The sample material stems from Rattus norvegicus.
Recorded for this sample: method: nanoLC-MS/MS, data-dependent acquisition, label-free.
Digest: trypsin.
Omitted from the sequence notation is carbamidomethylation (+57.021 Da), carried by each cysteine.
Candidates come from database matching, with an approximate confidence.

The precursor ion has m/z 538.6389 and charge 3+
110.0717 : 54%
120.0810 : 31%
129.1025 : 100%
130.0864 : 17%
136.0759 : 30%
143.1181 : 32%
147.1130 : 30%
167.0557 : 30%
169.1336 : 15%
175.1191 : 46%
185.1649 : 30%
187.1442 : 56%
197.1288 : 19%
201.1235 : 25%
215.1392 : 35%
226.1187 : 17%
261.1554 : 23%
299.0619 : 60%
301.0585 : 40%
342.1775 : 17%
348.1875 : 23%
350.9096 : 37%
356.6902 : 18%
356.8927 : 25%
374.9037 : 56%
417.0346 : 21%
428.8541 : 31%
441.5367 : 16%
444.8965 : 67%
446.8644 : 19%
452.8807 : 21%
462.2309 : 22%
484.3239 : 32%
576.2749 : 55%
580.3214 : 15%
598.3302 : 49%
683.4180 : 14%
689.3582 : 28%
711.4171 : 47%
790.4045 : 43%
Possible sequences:
1. KQNGIGILTLNNSNK | 99%
Modifications: none
Formula: C68H120N22O23
Theoretical neutral mass: 1612.8897 Da
Precursor mass error: +3.2 ppm
Explained intensity: 38%
Bonds covered: 9 of 14
Protein match: Ethylmalonyl-CoA decarboxylase (Echdc1, Q6AYG5)
Matched peaks: 120.08 b2-H2O^2; 129.10 y1-H2O; 130.09 y1-NH3; 147.11 y1; 261.16 y2; 342.18 internal LNN; 348.19 y3; 462.23 y4; 576.27 y5; 580.32 b6-H2O; 598.33 b6; 683.42 a7; 689.36 y6; 711.42 b7; 790.40 y7